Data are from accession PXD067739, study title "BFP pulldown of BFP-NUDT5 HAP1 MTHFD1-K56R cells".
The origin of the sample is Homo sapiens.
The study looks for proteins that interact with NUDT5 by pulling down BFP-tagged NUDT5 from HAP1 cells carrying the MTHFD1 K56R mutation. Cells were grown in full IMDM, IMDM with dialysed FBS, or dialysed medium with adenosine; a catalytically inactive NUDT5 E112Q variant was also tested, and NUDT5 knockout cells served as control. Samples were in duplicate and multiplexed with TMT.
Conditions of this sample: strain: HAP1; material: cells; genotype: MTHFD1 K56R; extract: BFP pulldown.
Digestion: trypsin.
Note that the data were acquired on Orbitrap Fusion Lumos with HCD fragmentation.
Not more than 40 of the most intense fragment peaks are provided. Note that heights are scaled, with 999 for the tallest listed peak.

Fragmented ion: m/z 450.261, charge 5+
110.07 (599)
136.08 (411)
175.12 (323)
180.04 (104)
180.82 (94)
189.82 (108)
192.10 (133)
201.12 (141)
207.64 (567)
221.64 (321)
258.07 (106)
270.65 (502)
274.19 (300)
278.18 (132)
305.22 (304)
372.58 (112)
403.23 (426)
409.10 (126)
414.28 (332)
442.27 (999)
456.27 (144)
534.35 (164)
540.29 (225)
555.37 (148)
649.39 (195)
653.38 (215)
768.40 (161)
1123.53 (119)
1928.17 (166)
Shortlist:
- (tmtpro)-HLYTK(tmtpro)DIDIHEVR	99%
Mods: a TMTpro tag on the N-terminus and a TMTpro tag on K5 | Calculated monoisotopic mass: 2246.2668 Da | Explained intensity: 75% | Cleavages seen: 9 of 12 | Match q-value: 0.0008 | Protein: Heterogeneous nuclear ribonucleoprotein U (HNRNPU, Q00839) | Species: Homo sapiens | Residues the ladder does not order: Y3-D6
Peaks accounted for: 110.07 immonium H, 136.08 immonium Y, 175.12 y1, 221.64 b1^2+, 270.65 y4^2+, 274.19 y2, 278.18 b2^2+, 305.22 whole tag, 403.23 y3, 414.28 a1, 442.27 b1, 456.27 b6^3+, 534.35 int. TK(tmtpro), 540.29 y4, 649.39 int. TK(tmtpro)D, 653.38 y5, 768.40 y6